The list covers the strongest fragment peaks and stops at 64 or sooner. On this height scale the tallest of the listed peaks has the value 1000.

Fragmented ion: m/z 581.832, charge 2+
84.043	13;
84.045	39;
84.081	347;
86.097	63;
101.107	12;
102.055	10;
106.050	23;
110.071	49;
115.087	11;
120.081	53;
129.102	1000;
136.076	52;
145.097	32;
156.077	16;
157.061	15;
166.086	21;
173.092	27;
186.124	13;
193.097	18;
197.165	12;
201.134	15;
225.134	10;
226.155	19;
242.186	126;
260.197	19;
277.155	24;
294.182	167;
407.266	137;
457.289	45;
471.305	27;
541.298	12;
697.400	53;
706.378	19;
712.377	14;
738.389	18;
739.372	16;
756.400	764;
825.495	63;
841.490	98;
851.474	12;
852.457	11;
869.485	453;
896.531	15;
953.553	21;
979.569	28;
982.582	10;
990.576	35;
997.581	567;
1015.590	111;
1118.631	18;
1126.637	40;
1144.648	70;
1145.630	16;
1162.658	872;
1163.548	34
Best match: TAKRPSDIKF
Probability correct: 0.99
Elemental formula: C52H87N15O15 | Calculated monoisotopic mass: 1161.6506 Da | Backbone bonds with an ion: 5 of 9 | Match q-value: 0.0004 | Protein: Phenylalanine--tRNA ligase beta subunit (FARSB, Q9NSD9)
Fragment matches:
  84.081 imm(K-NH3)
  86.097 imm(L/I)
  101.107 imm(K)
  120.081 imm(F)
  145.097 a2
  166.086 y1
  173.092 b2
  242.186 int(IK)
  277.155 y2-NH3
  294.182 y2
  407.266 y3
  457.289 b4
  541.298 int(PSDIK)
  706.378 y6
  738.389 b7-H2O
  739.372 b7-NH3
  756.400 b7
  841.490 a8
  851.474 b8-H2O
  852.457 b8-NH3
  869.485 b8
  979.569 b9-H2O
  990.576 y8
  997.581 b9
  1162.658 prec

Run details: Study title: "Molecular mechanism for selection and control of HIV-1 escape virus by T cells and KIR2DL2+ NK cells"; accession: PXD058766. The study covers Homo sapiens and Human immunodeficiency virus 1. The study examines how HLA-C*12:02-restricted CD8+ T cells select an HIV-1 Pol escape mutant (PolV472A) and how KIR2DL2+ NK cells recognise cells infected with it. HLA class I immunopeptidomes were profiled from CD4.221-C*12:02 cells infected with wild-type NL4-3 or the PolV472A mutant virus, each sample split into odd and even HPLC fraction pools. Conditions of this sample: strain: CD4.221-C*12:02; material: B lymphoblastoid cells; treatment: HIV-1 NL4-3 PolV472A infection; genotype: virus Pol V472A mutant; time: 3 days post infection; extract: HLA class I peptides (W6/32 immunoprecipitation); fraction: even fraction pool. Note that the peptides were measured with no protease digestion. MS/MS acquired on Q Exactive HF.